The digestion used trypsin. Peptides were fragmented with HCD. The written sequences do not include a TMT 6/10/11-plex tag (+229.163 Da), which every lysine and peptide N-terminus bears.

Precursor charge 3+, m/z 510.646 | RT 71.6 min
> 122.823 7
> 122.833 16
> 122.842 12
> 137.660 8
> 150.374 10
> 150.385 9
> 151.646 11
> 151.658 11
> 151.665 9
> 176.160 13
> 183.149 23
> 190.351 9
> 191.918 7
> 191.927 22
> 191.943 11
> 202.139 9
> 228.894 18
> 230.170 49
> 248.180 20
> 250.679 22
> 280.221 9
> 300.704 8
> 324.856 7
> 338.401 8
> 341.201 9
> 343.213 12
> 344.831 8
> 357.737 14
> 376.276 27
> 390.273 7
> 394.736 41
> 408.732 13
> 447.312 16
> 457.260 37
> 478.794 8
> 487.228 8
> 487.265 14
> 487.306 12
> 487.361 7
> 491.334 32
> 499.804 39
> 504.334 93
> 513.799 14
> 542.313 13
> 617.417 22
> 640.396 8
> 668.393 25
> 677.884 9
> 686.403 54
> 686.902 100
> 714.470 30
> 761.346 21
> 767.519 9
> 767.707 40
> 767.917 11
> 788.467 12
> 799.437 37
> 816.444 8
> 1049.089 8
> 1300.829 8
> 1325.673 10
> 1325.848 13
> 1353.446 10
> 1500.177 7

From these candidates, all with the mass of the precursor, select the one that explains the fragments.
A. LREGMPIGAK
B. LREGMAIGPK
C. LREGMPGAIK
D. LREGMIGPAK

Candidate A: LREGMPIGAK. In terms of matched b and y ions, the counts are 11 for A, 6 for B, 8 for C and 8 for D.

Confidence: very high
Peak assignments: 230.17 (intact tag) | 300.70 (y4-NH3++) | 343.21 (b4++) | 357.74 (y5++) | 376.28 (y1) | 408.73 (b5++) | 447.31 (y2) | 457.26 (b6++) | 487.31 (y3-NH3) | 504.33 (y3) | 513.80 (b7++) | 542.31 (b8++) | 617.42 (y4) | 668.39 (b4-NH3) | 714.47 (y5) | 799.44 (b5-NH3)